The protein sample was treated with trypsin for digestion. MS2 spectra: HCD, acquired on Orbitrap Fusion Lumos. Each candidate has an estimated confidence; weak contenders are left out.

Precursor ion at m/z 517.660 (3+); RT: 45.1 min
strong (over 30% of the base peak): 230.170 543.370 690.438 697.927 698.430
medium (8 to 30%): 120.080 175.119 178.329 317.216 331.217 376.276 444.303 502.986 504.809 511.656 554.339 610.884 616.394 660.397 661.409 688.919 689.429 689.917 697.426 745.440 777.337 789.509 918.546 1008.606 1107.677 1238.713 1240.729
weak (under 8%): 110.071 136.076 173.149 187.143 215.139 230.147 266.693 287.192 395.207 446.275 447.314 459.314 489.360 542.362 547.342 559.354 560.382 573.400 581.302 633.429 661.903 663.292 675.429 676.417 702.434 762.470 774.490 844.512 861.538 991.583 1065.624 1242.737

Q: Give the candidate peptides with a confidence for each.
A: (tmt)-TIVFVETK(tmt)R
Estimated confidence: firm, 99%

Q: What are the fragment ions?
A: 230.170 = cleaved tag; 690.438 = b4; 543.370 = b3; 175.119 = y1; 444.303 = b2; 317.216 = y3++; 120.080 = imm. F; 610.884 = y8++; 616.394 = y3-NH3; 554.339 = y7++; 745.440 = y4-NH3; 918.546 = b6; 1008.606 = y6; 331.217 = b1; 511.656 = precursor-H2O+++; 789.509 = b5; 504.809 = y6++; 1107.677 = y7; 844.512 = y5-NH3; 861.538 = y5; 991.583 = y6-NH3; 762.470 = y4; 266.693 = y2++; 633.429 = y3

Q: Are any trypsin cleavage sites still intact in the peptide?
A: Total missed: 1 (after K8).

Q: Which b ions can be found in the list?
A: b1, b2, b3, b4, b5 and b6.

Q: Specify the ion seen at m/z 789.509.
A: At m/z 789.509: b5, corresponding to the first 5 residues (TIVFV), charge 1+.

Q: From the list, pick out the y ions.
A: y1, y2, y3, y4, y5, y6, y7 and y8.